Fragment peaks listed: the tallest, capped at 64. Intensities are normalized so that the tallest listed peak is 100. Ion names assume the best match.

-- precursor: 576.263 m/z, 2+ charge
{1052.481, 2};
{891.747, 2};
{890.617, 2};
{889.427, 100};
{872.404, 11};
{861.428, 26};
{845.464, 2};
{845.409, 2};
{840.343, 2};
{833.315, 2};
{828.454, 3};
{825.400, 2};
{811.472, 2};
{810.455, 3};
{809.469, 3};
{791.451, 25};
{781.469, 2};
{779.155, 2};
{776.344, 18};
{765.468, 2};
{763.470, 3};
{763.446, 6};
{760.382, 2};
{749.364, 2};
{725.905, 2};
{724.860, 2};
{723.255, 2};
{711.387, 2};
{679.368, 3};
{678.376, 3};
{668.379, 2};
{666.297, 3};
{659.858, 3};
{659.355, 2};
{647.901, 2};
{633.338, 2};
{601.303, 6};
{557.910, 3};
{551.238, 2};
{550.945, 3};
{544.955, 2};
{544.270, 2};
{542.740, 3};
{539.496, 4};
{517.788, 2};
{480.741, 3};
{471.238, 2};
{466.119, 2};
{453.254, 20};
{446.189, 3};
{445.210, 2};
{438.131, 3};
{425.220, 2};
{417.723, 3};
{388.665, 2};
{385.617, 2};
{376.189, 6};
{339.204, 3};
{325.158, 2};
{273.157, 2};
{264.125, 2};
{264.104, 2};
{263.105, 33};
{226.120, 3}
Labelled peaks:
- 263.105: y2+ +PM[Oxidation]
- 376.189: y3+ +I
- 601.303: y5+ +PQ
- 551.238: b4+
- 776.344: b6+ +PQ
- 889.427: b7+ +I
- 445.210: b7++
- 453.254: b4-H3PO4+
- 678.376: b6-H3PO4+
- 791.451: b7-H3PO4+
- 872.404: b7-NH3+
- 861.428: a7+
- 544.270: prec-CH4SO++
- 226.120: internal-PQ
- 339.204: internal-LPQ
Top hit: RNS[Phospho]LPQIPM[Oxidation]
Estimated probability: 25%
Measured neutral mass: 1150.511 Da

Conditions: The sample material stems from Homo sapiens. Proteolysis: trypsin. For these measurements the instrument was autoflex.